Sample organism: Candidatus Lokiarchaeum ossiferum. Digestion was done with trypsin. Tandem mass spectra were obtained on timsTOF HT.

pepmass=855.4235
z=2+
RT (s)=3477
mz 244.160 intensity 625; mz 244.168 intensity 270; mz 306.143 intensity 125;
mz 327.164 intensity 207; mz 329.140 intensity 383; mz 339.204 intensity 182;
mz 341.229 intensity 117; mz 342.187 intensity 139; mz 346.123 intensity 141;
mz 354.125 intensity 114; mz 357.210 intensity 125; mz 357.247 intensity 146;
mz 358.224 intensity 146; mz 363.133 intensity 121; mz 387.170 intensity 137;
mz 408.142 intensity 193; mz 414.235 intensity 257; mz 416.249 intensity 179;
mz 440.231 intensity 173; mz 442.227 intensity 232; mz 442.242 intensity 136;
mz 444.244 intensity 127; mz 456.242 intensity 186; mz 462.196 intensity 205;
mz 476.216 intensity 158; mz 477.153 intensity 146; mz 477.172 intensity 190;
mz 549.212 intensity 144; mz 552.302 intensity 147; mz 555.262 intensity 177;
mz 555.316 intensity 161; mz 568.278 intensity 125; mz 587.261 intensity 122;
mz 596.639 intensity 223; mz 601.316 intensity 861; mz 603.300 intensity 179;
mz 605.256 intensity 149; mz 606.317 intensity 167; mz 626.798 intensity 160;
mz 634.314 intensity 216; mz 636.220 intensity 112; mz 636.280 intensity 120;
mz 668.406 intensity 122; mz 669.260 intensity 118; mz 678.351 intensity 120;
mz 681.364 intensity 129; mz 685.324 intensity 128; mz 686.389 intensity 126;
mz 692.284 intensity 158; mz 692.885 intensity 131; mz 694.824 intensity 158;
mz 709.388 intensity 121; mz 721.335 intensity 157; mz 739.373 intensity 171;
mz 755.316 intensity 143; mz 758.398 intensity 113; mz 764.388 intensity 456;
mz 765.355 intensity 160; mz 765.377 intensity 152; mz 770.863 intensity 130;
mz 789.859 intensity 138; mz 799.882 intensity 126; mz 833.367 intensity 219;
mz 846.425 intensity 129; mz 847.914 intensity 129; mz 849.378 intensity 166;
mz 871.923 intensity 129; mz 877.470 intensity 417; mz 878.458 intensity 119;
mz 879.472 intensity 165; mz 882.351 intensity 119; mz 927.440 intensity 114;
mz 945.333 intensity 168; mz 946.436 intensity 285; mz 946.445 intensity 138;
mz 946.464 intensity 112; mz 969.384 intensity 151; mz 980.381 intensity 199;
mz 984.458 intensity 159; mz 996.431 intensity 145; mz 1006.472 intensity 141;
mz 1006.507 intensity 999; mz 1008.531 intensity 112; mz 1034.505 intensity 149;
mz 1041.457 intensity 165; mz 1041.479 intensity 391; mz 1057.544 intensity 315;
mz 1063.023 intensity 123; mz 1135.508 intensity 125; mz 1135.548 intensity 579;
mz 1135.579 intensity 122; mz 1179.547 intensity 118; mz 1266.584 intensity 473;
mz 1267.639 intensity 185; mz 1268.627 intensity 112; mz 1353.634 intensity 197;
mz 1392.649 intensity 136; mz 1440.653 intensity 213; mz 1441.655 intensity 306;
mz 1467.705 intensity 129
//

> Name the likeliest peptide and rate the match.
1. IGVSSMEELYEDIPK [99%]

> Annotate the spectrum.
244.168: y2+
357.247: y3+
601.316: y5+
764.388: y6+
877.470: y7+
1006.507: y8+
1135.548: y9+
568.278: y9++
1266.584: y10+
1353.634: y11+
1440.653: y12+
357.210: b4+
444.244: b5+
833.367: b8+
946.464: b9+
789.859: y14-H2O++
339.204: b4-H2O+
416.249: a5+
846.425: prec-H2O++
408.142: internal YED
1441.655: y12+ 13C

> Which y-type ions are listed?
y2, y3, y5, y6, y7, y8, y9, y10, y11 and y12.

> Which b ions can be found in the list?
b4, b5, b8 and b9.

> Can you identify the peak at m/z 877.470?
m/z 877.470, ion y7+, the last 7 residues (LYEDIPK), charge 1+.

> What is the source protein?
Glycine dehydrogenase (Decarboxylating) subunit 1 (NEF87_002432, A0ABY6HUW3), residues 18 to 32.